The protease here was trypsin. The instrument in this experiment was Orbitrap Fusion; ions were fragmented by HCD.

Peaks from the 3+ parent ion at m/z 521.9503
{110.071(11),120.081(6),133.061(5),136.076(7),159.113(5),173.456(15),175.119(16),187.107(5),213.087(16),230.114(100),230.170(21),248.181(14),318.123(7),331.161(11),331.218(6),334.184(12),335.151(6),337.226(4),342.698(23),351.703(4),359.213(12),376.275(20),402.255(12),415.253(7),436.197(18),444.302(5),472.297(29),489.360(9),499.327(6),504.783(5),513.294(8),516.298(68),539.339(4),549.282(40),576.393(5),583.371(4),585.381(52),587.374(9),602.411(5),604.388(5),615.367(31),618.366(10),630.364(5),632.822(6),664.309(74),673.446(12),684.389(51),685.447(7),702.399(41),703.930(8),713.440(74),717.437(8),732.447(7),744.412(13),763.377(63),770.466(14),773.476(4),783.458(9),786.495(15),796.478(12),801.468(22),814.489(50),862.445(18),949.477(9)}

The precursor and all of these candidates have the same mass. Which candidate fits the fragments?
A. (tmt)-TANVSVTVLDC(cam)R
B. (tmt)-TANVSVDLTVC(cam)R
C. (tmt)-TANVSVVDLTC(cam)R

C
Matched b and y ions by option: 11 for A, 11 for B and 14 for C.

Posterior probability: 0.99
Assigned peaks:
y(5) 664.309
b(3) 516.298
y(6) 763.377
b(5)-H2O 684.389
b(5) 702.399
y(4) 549.282
b(4) 615.367
b(6) 801.468
cleaved tag 230.170
y(7) 862.445
y(3) 436.197
y(1) 175.119
b(2) 402.255
b(6)-H2O 783.458
y(8) 949.477
a(4) 587.374
y(2)-NH3 318.123
b(1) 331.218
y(2) 335.151
internal VS 187.107
internal VS-CO 159.113
a(6) 773.476